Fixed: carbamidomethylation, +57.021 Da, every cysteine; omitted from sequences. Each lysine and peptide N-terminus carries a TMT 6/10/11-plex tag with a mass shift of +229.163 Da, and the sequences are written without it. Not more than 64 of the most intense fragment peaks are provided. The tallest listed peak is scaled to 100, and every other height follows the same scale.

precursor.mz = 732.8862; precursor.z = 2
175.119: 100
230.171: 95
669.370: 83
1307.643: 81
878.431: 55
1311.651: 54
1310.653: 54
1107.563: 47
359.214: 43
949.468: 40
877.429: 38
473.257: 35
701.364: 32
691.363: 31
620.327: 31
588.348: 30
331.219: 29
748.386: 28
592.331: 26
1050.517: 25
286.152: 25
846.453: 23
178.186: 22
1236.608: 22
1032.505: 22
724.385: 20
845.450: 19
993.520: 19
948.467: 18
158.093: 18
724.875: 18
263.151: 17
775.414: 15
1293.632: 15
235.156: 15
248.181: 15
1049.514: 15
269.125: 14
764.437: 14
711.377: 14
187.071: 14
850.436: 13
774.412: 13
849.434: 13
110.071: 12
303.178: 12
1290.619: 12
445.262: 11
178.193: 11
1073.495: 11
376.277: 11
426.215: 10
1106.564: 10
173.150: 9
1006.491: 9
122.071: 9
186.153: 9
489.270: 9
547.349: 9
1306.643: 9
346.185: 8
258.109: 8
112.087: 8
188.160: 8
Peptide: ENFAGEATLQR
Assignment confidence: 0.99
PTMs: only the fixed ones | Chemical formula: C60[13C]4H102N17[15N]O21 | Precursor error: +0.5 ppm | Source protein: Apolipoprotein B-100 (APOB, P04114)
Identified fragments:
175.119: 100 = y1
230.171: 95 = intact tag
669.370: 83 = n/a
1307.643: 81 = n/a
878.431: 55 = n/a
1311.651: 54 = n/a
1310.653: 54 = n/a
1107.563: 47 = n/a
359.214: 43 = b1
949.468: 40 = n/a
877.429: 38 = b6
473.257: 35 = b2
701.364: 32 = n/a
691.363: 31 = b4
620.327: 31 = b3
588.348: 30 = y5
331.219: 29 = a1
748.386: 28 = b5
592.331: 26 = a3
1050.517: 25 = n/a
286.152: 25 = y2-NH3
846.453: 23 = n/a
178.186: 22 = n/a
1236.608: 22 = n/a
1032.505: 22 = n/a
724.385: 20 = n/a
845.450: 19 = y8
993.520: 19 = n/a
948.467: 18 = b7
158.093: 18 = y1-NH3
724.875: 18 = n/a
263.151: 17 = n/a
775.414: 15 = n/a
1293.632: 15 = n/a
235.156: 15 = n/a
248.181: 15 = n/a
1049.514: 15 = b8
269.125: 14 = n/a
764.437: 14 = n/a
711.377: 14 = n/a
187.071: 14 = n/a
850.436: 13 = a6 isotope
774.412: 13 = y7
849.434: 13 = a6
110.071: 12 = n/a
303.178: 12 = y2
1290.619: 12 = n/a
445.262: 11 = a2
178.193: 11 = n/a
1073.495: 11 = n/a
376.277: 11 = n/a
426.215: 10 = n/a
1106.564: 10 = y10
173.150: 9 = n/a
1006.491: 9 = n/a
122.071: 9 = n/a
186.153: 9 = n/a
489.270: 9 = n/a
547.349: 9 = n/a
1306.643: 9 = n/a
346.185: 8 = n/a
258.109: 8 = internal AGE
112.087: 8 = imm(R-NH3)
188.160: 8 = n/a

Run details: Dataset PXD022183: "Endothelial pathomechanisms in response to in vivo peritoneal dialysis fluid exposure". Species sampled: Homo sapiens. The study examines how exposure to conventional glucose-based peritoneal dialysis fluid changes the proteome of peritoneal vascular endothelium. Omental arterioles were micro-dissected from biopsies of children on peritoneal dialysis and of age-matched controls with normal renal function, then compared by TMT multiplexed proteomics; a parallel in vitro endothelial cell model tested dialysis fluid with and without alanyl-glutamine. Proteolysis was carried out with trypsin. Instrument and fragmentation method: Q Exactive, HCD.